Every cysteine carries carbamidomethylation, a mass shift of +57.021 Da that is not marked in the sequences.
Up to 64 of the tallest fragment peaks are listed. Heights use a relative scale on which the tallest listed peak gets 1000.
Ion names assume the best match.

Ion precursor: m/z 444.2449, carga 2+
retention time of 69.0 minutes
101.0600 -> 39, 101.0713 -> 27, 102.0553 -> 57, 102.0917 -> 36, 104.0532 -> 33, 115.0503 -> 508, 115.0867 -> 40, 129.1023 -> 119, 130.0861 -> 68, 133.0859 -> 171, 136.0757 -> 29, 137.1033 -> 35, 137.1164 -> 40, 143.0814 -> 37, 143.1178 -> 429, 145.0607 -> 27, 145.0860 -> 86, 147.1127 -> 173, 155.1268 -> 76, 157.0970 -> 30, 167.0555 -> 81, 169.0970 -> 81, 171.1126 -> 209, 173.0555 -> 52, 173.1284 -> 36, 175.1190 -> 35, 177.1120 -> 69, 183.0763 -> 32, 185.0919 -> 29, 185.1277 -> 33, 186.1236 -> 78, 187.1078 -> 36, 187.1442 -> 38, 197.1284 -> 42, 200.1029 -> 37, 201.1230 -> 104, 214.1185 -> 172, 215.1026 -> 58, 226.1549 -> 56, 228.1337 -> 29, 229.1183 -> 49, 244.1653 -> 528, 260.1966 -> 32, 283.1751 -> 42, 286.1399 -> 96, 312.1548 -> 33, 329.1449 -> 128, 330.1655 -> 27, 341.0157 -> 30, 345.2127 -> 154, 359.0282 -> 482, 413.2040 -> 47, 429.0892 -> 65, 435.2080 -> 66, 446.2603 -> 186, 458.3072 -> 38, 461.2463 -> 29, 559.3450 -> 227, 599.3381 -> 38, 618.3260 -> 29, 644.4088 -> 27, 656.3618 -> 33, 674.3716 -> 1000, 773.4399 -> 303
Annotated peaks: 147.1127: y1 +K | 244.1653: y2 +P | 345.2127: y3 +T | 446.2603: y4 +T | 559.3450: y5 +I | 674.3716: y6 +D | 773.4399: y7 +V | 115.0503: b1 +[Carbamyl]-A | 214.1185: b2 +V | 329.1449: b3 +D | 129.1023: y1-H2O | 130.0861: y1-NH3 | 226.1549: y2-H2O | 656.3618: y6-H2O | 186.1236: a2 | 187.1078: int(VD-CO) | 201.1230: int(DI-CO) | 215.1026: int(VD) | 229.1183: int(DI) | 312.1548: int(DIT-H2O) | 330.1655: int(DIT)
Hits:
1. [Carbamyl]-AVDITTPK	0.99
PTMs: carbamylation on the N-terminus | Elemental formula: C38H66N10O14 | Mass error: -0.8 ppm | Share of listed intensity explained: 57% | Cleavages seen: 7 of 7 | Protein match: PC4 and SFRS1-interacting protein (PSIP1, O75475) | Position in protein: 136-143 | Observed mass: 886.475 Da | Order not fixed by the main ion series: none

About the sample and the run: Species of origin: Homo sapiens. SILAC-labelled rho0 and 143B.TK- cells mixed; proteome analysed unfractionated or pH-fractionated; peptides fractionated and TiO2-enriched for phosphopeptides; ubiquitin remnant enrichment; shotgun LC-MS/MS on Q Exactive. Sample details: material: cells; strain: 143B.TK- and its rho0 derivative (mixed); method: SILAC labelling, Q Exactive; silac mix: rho0 cells versus parental 143B.TK- cells. For digestion, trypsin was used. MS/MS fragmentation: HCD.